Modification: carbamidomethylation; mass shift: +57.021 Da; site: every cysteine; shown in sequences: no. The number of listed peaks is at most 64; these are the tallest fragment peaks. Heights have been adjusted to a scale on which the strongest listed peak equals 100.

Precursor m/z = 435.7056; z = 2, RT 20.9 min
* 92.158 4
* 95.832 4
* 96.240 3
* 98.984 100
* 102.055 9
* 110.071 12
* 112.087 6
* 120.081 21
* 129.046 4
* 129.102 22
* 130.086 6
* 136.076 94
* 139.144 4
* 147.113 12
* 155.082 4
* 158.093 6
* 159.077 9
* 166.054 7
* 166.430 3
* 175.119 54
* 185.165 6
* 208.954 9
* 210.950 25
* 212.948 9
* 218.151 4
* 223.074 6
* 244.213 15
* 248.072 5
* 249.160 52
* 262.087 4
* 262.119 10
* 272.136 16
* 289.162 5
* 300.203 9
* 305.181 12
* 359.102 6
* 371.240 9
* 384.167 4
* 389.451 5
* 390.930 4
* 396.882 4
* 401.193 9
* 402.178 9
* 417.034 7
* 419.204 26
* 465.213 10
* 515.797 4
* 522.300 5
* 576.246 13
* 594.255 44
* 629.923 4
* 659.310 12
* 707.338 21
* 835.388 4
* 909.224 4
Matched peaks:
147.113,y(1)+ +K
218.151,y(2)+ +A
305.181,y(3)+ +S
465.213,y(4)+ +C
594.255,y(5)+ +E
707.338,y(6)+ +I
129.102,y(1)-H2O+
130.086,y(1)-NH3+
576.246,y(5)-H2O+
249.160,a(2)+
102.055,imm(E)
136.076,imm(Y)
Shortlist:
1) YIECSAK (confidence 0.65)
2) YLECSAK (confidence 0.30)
These differ only by I and L, which have the same mass.

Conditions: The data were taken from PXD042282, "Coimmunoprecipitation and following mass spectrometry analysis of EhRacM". Taxonomy: Entamoeba histolytica HM-1:IMSS. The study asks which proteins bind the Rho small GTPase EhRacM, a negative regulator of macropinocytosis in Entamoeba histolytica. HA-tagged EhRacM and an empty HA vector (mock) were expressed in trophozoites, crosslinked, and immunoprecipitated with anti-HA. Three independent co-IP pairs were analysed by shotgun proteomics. The sample: strain: HM-1:IMSS; material: trophozoites; genotype: empty vector (pEhEx-HA mock); treatment: DSP crosslinking; medium: BIS medium; extract: anti-HA co-immunoprecipitation eluate. The protein sample was treated with trypsin for digestion. Acquisition instrument: Orbitrap Fusion Lumos.